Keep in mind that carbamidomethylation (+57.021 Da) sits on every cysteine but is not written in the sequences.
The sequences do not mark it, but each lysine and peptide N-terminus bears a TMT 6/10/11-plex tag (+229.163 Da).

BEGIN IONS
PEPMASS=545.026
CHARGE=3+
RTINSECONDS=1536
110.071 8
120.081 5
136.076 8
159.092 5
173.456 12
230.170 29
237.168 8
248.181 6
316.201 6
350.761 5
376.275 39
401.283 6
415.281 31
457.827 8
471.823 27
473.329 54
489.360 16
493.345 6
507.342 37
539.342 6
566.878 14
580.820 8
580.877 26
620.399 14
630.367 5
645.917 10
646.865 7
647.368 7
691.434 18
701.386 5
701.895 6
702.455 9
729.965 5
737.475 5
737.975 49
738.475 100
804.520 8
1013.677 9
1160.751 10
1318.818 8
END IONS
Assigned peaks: 376.28: y1 +K, 473.33: y2 +P, 237.17: y2^2, 620.40: y3 +F, 691.43: y4 +A, 804.52: y5 +I, 645.92: y7^2 +KE, 350.76: b2^2 +LK, 415.28: b3^2 +E, 471.82: b4^2 +I, 1013.68: b5 +A, 507.34: b5^2, 1160.75: b6 +F, 580.88: b6^2, 120.08: imm(F), 230.17: cleaved tag
Best hit: LKEIAFPK
Confidence: 0.99
Modified residues: only the fixed ones; Molecular formula: C70[13C]12H136N13[15N]3O17; Explained intensity: 51%; Bonds covered: 7 of 7; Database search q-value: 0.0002; Observed mass: 1632.056 Da; Order not fixed by the main ion series: none

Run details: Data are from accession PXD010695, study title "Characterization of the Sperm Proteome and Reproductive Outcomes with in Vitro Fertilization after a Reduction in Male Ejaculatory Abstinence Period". The sample derives from Homo sapiens. Sample details: material: sperm from semen; clinical group: normal. Proteins were proteolysed with trypsin. Instrument: Orbitrap Fusion, HCD.